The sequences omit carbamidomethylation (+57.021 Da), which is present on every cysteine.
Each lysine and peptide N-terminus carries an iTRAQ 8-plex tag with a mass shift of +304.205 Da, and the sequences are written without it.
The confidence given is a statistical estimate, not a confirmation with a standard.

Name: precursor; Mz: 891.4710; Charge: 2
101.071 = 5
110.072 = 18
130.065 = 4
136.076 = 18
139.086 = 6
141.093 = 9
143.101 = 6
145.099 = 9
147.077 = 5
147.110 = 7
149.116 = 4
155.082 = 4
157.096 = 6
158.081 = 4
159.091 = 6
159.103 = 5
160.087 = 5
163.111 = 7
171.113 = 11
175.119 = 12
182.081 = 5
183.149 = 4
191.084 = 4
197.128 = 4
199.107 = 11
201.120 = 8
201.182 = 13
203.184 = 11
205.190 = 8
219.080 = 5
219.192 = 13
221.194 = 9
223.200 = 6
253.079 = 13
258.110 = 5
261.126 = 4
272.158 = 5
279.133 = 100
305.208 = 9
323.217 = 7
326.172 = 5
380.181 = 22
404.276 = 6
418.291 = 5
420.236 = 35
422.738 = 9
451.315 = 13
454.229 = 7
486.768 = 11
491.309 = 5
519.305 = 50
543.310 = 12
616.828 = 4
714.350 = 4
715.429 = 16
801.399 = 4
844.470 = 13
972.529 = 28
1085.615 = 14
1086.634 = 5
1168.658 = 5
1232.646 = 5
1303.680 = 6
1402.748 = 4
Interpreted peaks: [(182.081, "y1"), (279.133, "y2"), (380.181, "y3"), (420.236, "b1"), (519.305, "b2"), (715.429, "b4"), (844.470, "b5"), (972.529, "b6"), (1085.615, "b7"), (1232.646, "b8"), (1303.680, "b9"), (1402.748, "b10"), (491.309, "a2"), (171.113, "AV internal"), (191.084, "M[Oxidation]A-CO internal"), (197.128, "VP internal"), (199.107, "TP internal"), (219.080, "M[Oxidation]A internal"), (258.110, "EQ internal"), (261.126, "LM[Oxidation] internal"), (272.158, "AVT internal"), (326.172, "PVE internal"), (454.229, "PVEQ internal"), (714.350, "PVEQLM[Oxidation] internal"), (101.071, "Q immonium"), (136.076, "Y immonium")]
Candidate: DVPVEQLM[Oxidation]AVTPY
Confidence: 99%
Close rivals: none
Modified residues: oxidation on M8 | Error: +2.8 ppm | Bonds covered: 11 of 12 | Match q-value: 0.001 | Precursor neutral mass: 1780.927 Da | Specificity: one end was not made by the enzyme | Order not shown by the fragments: P3-V4

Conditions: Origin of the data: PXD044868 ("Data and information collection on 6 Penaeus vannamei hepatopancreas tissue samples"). The sample was sourced from Penaeus vannamei. Sample conditions: material: hepatopancreas; treatment: white spot syndrome virus infection; time: 12 h post infection. The protein sample was treated with trypsin for digestion. These spectra were measured on Q Exactive HF.